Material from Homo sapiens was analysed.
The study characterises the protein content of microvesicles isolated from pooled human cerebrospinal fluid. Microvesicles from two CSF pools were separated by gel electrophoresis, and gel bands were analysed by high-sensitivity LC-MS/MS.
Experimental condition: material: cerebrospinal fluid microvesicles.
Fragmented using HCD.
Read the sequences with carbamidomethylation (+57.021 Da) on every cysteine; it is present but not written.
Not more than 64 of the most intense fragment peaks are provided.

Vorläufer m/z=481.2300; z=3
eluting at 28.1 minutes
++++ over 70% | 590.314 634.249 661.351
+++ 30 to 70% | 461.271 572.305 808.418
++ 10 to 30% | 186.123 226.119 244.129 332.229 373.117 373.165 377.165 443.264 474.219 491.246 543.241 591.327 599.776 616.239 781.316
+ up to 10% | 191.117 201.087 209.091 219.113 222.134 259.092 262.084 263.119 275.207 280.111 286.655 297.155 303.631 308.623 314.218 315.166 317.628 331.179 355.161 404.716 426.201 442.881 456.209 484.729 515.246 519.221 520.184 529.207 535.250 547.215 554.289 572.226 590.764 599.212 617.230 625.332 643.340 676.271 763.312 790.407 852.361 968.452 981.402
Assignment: DKETCFAEEGKK (confident)
PTMs: only the fixed ones | Chemical formula: C60H96N16O23S | Calculated monoisotopic mass: 1440.6555 Da | Error: +8.8 ppm | Explained intensity: 83% | Bonds covered: 10 of 11 | Protein's organism: Homo sapiens | Neutral mass: 1440.668 Da | Order taken from the database: none
Explained peaks: 186.123 -> int GK | 191.117 -> int FA-28 | 201.087 -> int AE | 219.113 -> int FA | 222.134 -> y4-18^2+ | 226.119 -> b2-18 | 244.129 -> b2 | 259.092 -> int EE | 262.084 -> int TC | 275.207 -> y2 | 286.655 -> y5-18^2+ | 297.155 -> int EGK-18 | 308.623 -> b5-18^2+ | 314.218 -> y3-18 | 315.166 -> int EGK | 317.628 -> b5^2+ | 331.179 -> y6^2+ | 332.229 -> y3 | 355.161 -> b3-18 | 404.716 -> y7^2+ | 442.881 -> y11^3+ | 443.264 -> y4-18 | 456.209 -> b4-18 | 461.271 -> y4 | 474.219 -> b4 | 484.729 -> y8^2+ | 519.221 -> int KETC | 535.250 -> y9^2+ | 547.215 -> b9-17^2+ | 572.305 -> y5-18 | 590.314 -> y5 | 590.764 -> y10-18^2+ | 599.776 -> y10^2+ | 616.239 -> b5-18 | 634.249 -> b5 | 643.340 -> y6-18 | 661.351 -> y6 | 763.312 -> b6-18 | 781.316 -> b6 | 790.407 -> y7-18 | 808.418 -> y7 | 852.361 -> b7 | 968.452 -> y8 | 981.402 -> b8